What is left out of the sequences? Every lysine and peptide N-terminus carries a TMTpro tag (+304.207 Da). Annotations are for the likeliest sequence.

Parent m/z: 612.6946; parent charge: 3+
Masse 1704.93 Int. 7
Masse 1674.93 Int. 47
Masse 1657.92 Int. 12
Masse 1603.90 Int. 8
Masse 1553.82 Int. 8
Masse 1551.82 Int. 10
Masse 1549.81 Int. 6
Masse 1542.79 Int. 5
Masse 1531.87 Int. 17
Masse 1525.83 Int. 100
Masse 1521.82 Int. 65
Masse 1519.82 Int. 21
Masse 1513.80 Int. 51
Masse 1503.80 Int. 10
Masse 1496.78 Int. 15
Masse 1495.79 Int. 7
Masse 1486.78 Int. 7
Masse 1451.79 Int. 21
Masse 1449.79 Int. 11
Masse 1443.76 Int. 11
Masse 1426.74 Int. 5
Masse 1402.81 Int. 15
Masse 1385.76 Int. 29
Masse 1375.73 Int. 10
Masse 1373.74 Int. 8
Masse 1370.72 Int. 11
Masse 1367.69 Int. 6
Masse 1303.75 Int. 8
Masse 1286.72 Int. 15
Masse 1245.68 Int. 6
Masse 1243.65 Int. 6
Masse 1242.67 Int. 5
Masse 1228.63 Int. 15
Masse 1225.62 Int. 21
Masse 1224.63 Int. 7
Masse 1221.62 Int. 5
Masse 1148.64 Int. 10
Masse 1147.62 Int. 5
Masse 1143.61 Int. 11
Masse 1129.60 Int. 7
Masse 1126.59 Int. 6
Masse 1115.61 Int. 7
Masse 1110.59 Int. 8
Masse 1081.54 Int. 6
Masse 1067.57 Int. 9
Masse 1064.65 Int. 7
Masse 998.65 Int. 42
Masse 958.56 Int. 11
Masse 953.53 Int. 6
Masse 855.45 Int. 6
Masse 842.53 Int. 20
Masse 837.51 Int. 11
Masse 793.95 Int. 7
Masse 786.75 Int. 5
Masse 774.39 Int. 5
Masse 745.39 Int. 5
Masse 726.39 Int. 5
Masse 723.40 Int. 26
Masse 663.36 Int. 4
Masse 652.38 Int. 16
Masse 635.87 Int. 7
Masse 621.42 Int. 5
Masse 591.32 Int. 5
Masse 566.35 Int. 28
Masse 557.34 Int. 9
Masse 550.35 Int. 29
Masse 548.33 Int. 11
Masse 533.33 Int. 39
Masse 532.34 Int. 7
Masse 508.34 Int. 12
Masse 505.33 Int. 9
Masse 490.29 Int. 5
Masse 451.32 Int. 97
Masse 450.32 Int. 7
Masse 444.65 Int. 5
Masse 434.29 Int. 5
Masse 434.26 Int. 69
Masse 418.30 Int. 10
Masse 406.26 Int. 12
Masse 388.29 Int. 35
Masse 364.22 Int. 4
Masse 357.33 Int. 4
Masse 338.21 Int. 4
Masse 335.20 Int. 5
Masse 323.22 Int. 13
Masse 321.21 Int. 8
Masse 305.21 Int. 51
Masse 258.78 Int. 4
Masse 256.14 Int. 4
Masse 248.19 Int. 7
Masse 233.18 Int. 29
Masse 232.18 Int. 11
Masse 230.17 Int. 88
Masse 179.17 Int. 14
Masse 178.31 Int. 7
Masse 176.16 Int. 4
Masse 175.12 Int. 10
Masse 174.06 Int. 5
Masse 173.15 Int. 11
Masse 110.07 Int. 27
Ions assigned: 451.32 is y(1); 566.35 is y(2); 998.65 is y(3); 557.34 is y(4)²⁺; 1303.75 is y(5); 652.38 is y(5)²⁺; 1402.81 is y(6); 434.26 is b(1); 533.33 is b(2); 723.40 is b(3); 635.87 is b(5)²⁺; 1385.76 is b(6); 548.33 is y(2)-H2O; 1286.72 is y(5)-NH3; 406.26 is a(1); 505.33 is a(2); 663.36 is int DKD; 305.21 is whole tag
Proposed peptides:
* EVW(+3.99)DKDK	probable, 90%
PTMs: oxidation to kynurenine on W3; Chemical formula: C64[13C]21H137N13[15N]6O24; Monoisotopic mass: 1835.0610 Da; Error: +0.5 ppm; Bond coverage: 6 of 6; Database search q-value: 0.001; Taxon: Mus musculus; Neutral mass: 1835.062 Da; Stretches of unproven order: none

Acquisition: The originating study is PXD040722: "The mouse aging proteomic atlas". The material is from Mus musculus. Experimental condition: strain: C57BL/6J; genotype: wild type; mixed in run: ages 6, 15, 24 and 30 months. Proteins were cut into peptides with trypsin. These spectra were measured on Orbitrap Fusion Lumos.